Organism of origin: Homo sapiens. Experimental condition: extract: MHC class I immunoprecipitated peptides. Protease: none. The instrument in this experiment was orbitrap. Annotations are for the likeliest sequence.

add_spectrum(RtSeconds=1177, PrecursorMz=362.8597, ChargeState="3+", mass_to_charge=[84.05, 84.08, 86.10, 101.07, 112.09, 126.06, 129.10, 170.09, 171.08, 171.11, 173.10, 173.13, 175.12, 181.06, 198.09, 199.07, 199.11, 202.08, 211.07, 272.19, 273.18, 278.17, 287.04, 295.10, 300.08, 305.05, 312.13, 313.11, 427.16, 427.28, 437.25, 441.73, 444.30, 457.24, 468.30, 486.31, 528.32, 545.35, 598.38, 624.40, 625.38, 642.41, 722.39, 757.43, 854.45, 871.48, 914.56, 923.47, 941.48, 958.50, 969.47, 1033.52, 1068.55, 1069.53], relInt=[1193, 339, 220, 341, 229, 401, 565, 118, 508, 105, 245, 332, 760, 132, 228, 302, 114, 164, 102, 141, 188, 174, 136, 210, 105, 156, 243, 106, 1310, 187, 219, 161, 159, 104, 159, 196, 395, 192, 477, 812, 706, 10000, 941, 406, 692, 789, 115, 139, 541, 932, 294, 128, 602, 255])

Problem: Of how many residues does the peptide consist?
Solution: 9 amino acid residues.

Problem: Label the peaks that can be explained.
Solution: {"y(1) +R": 175.12, "y(3) +LR": 444.30, "y(4) +T": 545.35, "y(4)++": 273.18, "y(5) +P": 642.41, "y(6) +D": 757.43, "y(7) +N": 871.48, "y(8) +S": 958.50, "y(3)-NH3": 427.28, "y(4)-NH3": 528.32, "y(5)-H2O": 624.40, "y(5)-NH3": 625.38, "y(7)-NH3": 854.45, "y(8)-NH3": 941.48, "b(2)-H2O": 198.09, "b(2)-NH3": 199.07, "b(3)-H2O": 312.13, "b(3)-NH3": 313.11, "b(4)-H2O": 427.16, "a(1)": 101.07, "internal PT-CO": 171.11, "internal PT": 199.11, "internal SN": 202.08, "internal PTLR": 468.30, "imm Q-NH3": 84.05, "imm L/I": 86.10, "imm R-NH3": 112.09}

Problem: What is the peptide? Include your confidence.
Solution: QSNDPTLRR
Confidence in the match: very high, 99%

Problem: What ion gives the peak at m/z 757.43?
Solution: That's y(6) at m/z 757.43, in other words the last 6 residues (DPTLRR), charge 1+.

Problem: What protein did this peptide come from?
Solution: Coatomer subunit gamma-1 (COPG1, Q9Y678), residues 78 to 86.

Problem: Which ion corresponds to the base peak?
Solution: Peak at m/z 642.41, assigned y(5): the last 5 residues (PTLRR), charge 1+.